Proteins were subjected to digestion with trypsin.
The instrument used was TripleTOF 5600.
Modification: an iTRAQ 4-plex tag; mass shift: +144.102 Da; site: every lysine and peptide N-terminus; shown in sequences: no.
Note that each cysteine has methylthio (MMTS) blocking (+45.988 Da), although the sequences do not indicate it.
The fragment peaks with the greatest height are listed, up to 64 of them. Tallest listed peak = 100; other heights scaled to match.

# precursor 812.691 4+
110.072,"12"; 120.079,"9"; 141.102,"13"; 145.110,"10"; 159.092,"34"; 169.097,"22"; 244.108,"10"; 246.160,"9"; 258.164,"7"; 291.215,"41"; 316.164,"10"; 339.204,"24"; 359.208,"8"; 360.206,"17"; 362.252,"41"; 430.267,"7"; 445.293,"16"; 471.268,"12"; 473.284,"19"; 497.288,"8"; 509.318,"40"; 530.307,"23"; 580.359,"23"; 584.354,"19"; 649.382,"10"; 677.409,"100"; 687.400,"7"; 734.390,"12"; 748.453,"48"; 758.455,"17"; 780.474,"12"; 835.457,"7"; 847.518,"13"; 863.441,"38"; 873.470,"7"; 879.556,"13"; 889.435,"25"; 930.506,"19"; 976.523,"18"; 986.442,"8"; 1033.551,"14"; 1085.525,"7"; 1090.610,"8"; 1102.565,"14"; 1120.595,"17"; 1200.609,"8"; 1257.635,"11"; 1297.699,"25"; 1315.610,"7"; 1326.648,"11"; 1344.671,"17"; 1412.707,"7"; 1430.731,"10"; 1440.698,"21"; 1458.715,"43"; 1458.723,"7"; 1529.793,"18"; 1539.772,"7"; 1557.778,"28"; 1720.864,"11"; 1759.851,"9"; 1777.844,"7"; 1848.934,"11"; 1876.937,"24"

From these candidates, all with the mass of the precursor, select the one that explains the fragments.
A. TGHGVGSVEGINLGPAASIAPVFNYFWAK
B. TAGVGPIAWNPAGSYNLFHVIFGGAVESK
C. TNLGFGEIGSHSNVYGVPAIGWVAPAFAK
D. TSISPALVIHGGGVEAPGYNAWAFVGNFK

C; TNLGFGEIGSHSNVYGVPAIGWVAPAFAK. Per candidate, the matched b and y ions number 3 for A, 6 for B, 24 for C and 4 for D.

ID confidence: 99%
Peak annotations: {"291.215": "y(1)", "362.252": "y(2)", "509.318": "y(3)", "580.359": "y(4)", "677.409": "y(5)", "748.453": "y(6)", "847.518": "y(7)", "1090.610": "y(9)", "246.160": "b(1)", "360.206": "b(2)", "473.284": "b(3)", "530.307": "b(4)", "734.390": "b(6)", "863.441": "b(7)", "976.523": "b(8)", "1033.551": "b(9)", "1257.635": "b(11)", "1344.671": "b(12)", "1458.715": "b(13)", "1557.778": "b(14)", "1720.864": "b(15)", "1777.844": "b(16)", "889.435": "b(16)++", "1876.937": "b(17)", "1102.565": "b(10)-H2O", "1326.648": "b(12)-H2O", "1440.698": "b(13)-H2O", "1539.772": "b(14)-H2O", "1759.851": "b(16)-H2O", "445.293": "a(3)", "1529.793": "a(14)", "1848.934": "a(17)", "141.102": "int. PA-CO", "169.097": "int. PA", "244.108": "int. GW", "316.164": "int. PAF", "339.204": "int. PAIG", "110.072": "immonium H", "120.079": "immonium F", "159.092": "immonium W", "145.110": "cleaved tag"}
Likely also present: TPQLPVVIFPGNVGDAGSLALAR [z=3] - b(3) 471.268, b(4) 584.354, y(8) 758.455, b(6) 780.474, y(10) 930.506